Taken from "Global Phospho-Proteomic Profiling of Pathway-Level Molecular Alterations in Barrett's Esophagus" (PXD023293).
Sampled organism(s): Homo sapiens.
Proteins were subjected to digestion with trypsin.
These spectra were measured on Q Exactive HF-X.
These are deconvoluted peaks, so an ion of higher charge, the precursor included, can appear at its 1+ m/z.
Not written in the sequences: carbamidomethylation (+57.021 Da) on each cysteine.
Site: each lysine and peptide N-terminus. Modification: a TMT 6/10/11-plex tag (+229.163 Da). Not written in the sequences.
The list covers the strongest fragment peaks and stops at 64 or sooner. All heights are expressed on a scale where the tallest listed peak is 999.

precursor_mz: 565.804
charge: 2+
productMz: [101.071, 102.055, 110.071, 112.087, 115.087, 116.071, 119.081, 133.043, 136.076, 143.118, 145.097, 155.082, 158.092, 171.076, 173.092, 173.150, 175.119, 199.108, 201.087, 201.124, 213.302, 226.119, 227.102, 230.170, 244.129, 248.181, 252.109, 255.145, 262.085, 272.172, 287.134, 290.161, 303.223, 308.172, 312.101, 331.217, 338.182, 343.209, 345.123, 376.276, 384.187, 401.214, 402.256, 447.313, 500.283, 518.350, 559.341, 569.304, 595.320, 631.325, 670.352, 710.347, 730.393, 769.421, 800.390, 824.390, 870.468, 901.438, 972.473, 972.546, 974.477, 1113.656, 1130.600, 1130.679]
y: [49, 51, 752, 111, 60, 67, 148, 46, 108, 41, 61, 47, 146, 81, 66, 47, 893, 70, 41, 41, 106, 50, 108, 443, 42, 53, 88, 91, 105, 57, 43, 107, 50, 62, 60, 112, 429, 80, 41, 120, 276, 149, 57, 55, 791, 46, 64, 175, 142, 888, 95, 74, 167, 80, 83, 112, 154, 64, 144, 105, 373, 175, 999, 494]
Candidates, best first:
* TAGGDVPER (95%)
Modifications: only the fixed ones | Elemental formula: C44[13C]4H80N13[15N]O17 | Matched intensity: 48% | Backbone bonds with an ion: 5 of 8 | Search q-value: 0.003 | Protein: Myogenesis-regulating glycosidase (MYORG, Q6NSJ0) | Location: 563-571 | Species: Homo sapiens
Ion assignments:
immonium E: 102.055
immonium R-NH3: 112.087
y1-NH3: 158.092
y1: 175.119
whole tag: 230.170
y2-NH3: 287.134
a1: 303.223
b1: 331.217
y3-NH3: 384.187
y3: 401.214
b2: 402.256
y4: 500.283
b5: 631.325
b6: 730.393
y8: 800.390
p: 1130.600